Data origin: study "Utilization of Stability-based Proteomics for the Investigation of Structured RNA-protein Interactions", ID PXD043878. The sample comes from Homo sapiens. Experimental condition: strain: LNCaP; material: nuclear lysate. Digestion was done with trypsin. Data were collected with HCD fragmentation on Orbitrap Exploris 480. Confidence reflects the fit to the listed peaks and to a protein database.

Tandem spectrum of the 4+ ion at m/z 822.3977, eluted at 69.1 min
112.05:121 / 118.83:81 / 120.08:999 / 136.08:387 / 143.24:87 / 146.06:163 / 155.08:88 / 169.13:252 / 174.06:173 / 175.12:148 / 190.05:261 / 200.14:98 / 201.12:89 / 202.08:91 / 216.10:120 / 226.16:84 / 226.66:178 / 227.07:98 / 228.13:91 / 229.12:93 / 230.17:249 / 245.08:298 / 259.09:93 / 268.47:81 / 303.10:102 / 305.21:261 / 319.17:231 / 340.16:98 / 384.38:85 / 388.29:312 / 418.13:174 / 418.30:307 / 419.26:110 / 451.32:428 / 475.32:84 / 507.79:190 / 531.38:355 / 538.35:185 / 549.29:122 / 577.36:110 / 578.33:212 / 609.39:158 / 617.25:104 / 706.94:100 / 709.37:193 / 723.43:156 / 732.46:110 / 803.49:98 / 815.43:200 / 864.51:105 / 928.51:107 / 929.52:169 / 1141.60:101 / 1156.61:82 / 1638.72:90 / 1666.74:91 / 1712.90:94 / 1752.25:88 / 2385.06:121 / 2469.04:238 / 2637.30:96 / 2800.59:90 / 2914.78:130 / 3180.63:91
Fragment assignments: y1 (451.32); y2 (538.35); y3 (609.39); y4 (723.43); y8++ (706.94); b1 (174.06); b2 (303.10); b3 (418.13); a1 (146.06); GSK[TMTpro] internal (577.36); imm. F (120.08); imm. Y (136.08); cleaved tag (305.21)
Suggested sequence: [Acetyl]-MEDMNEYSNIEEFAEGSK[TMTpro]INASK[TMTpro]
Posterior probability: 90%
Modified residues: acetylation on the N-terminus, a TMTpro tag on K18 and a TMTpro tag on K23
Chemical formula: C128[13C]14H222N30[15N]4O50S2
Error: -1.5 ppm
Intensity explained: 32%
Bond coverage: 8 of 22
Observed mass: 3285.562 Da
Residues whose order the peaks leave open: M4-E15, G16-I19